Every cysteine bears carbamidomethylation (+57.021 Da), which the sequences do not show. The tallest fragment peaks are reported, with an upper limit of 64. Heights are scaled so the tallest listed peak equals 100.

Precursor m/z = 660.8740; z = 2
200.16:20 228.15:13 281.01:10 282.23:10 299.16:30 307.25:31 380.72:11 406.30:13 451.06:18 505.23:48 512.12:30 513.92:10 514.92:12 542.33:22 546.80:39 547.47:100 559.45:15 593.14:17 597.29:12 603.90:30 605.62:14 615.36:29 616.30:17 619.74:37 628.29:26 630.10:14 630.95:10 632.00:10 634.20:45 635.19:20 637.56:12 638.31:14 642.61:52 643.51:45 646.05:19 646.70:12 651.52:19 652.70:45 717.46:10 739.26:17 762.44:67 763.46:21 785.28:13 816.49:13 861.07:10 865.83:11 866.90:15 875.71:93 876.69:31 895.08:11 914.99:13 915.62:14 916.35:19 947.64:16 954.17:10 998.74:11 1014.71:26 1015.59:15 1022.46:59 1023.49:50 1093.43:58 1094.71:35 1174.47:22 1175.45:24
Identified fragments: 307.25: y2; 406.30: y3; 505.23: y4; 634.20: y5; 762.44: y6; 875.71: y7; 1022.46: y8; 512.12: y8++; 1093.43: y9; 547.47: y9++; 603.90: y10++; 228.15: b2; 299.16: b3; 559.45: b5; 816.49: b7; 915.62: b8; 1014.71: b9; 1174.47: b10; 281.01: b3-H2O; 282.23: b3-NH3; 542.33: b5-NH3; 200.16: a2; 652.70: parent-NH3++; 635.19: y5 isotope; 763.46: y6 isotope; 876.69: y7 isotope; 1015.59: b9 isotope
Peptide candidates:
1. NLAFLKEVVCK	confident
Modifications: only the fixed ones
Molecular formula: C60H101N15O16S
Precursor error: +4.8 ppm
Matched intensity: 56%
Bond coverage: 10 of 10
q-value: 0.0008
Neutral mass: 1319.733 Da

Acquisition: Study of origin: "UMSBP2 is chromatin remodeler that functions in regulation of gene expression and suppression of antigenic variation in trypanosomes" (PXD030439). The sample under study is from Trypanosoma brucei. Sample details: material: cell lysate; treatment: affinity pull-down with TbUMSBP2 bait; extract: high-salt eluate, SDS-PAGE gel band, tryptic digest. Digest: trypsin. Measured on LTQ Orbitrap (CID). MS2 resolution: low (0.5 m/z tolerance).